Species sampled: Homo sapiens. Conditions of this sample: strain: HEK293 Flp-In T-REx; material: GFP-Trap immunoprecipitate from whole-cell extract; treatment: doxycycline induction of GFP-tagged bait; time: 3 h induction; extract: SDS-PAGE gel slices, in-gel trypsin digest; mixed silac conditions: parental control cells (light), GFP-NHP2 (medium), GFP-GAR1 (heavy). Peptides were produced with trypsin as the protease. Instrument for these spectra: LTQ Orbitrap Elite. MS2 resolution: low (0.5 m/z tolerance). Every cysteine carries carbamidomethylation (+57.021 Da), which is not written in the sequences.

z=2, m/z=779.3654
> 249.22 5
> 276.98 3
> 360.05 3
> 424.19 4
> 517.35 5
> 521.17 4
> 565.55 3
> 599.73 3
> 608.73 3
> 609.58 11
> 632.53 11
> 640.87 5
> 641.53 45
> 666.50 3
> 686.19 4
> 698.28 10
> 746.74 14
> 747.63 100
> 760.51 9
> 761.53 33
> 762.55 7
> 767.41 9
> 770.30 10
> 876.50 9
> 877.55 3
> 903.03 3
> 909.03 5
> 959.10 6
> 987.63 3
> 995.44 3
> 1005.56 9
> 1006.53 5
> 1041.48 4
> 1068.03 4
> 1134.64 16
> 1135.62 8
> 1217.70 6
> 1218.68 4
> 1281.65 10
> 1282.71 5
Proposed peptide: YLM(ox)EEDEDAYK(+4)K(+4) - very high
Error: +0.4 ppm | Share of listed intensity explained: 50% | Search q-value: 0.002 | From protein: Large ribosomal subunit protein uL18 (RPL5, P46777) | Residues the ladder does not order: A9-K12
What each peak is: 641.53 = y10++, 761.53 = y6, 1134.64 = y9, 632.53 = y5, 698.28 = y11++, 770.30 = precursor-H2O++, 1281.65 = y10, 876.50 = y7, 1005.56 = y8, 1135.62 = y9 isotope, 762.55 = y6 isotope, 517.35 = y4, 1282.71 = y10 isotope, 1006.53 = y8 isotope, 249.22 = a2, 424.19 = b3, 1041.48 = b8, 877.55 = y7 isotope, 987.63 = y8-H2O